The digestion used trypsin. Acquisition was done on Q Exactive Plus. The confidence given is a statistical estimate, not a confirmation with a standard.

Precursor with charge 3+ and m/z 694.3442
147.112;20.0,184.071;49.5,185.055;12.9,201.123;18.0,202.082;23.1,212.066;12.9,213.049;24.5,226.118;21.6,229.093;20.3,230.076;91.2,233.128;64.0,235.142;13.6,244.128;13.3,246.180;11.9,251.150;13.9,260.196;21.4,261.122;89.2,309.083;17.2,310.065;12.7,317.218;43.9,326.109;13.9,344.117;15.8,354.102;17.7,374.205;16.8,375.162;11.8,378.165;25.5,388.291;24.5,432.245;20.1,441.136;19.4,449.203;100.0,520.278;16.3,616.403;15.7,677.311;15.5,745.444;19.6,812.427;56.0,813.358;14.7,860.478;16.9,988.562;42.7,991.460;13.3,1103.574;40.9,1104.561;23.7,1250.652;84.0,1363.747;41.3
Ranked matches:
1. NDNNPYIFDKDELDKLK (0.99)
Modifications: none
Chemical formula: C92H141N23O32
Calculated monoisotopic mass: 2080.0113 Da
Mass error: -0.3 ppm
Explained intensity: 64%
Bonds covered: 13 of 16
Neutral mass: 2080.011 Da
Explained peaks:
* 147.112 = y1
* 202.082 = a2
* 212.066 = b2-H2O
* 213.049 = b2-NH3
* 229.093 = internal NN
* 230.076 = b2
* 233.128 = internal PY-CO
* 244.128 = internal DK
* 260.196 = y2
* 261.122 = internal PY
* 326.109 = b3-H2O
* 344.117 = b3
* 374.205 = internal PYI
* 388.291 = y3
* 441.136 = b4-NH3
* 616.403 = y5
* 745.444 = y6
* 812.427 = y13^2+
* 813.358 = b7-H2O
* 860.478 = y7
* 988.562 = y8
* 1103.574 = y9
* 1250.652 = y10
* 1363.747 = y11